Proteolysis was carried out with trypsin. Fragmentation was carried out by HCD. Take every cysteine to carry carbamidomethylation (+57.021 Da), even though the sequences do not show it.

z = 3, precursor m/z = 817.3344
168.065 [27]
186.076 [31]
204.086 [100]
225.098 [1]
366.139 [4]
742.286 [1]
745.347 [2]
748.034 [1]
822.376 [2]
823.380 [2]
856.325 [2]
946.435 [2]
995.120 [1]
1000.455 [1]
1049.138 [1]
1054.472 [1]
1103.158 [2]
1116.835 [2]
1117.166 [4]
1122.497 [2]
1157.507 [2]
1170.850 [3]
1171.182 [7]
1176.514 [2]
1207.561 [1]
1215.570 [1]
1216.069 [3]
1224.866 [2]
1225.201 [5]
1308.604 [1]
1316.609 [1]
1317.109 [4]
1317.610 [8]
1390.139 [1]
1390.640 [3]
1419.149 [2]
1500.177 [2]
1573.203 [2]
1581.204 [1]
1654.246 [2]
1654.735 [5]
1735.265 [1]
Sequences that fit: {"GNEPVYTSTQEDCINSCCSTK": 0.60}
Observed mass: 2448.981 Da
Assignments:
742.286 y6
856.325 y7 +N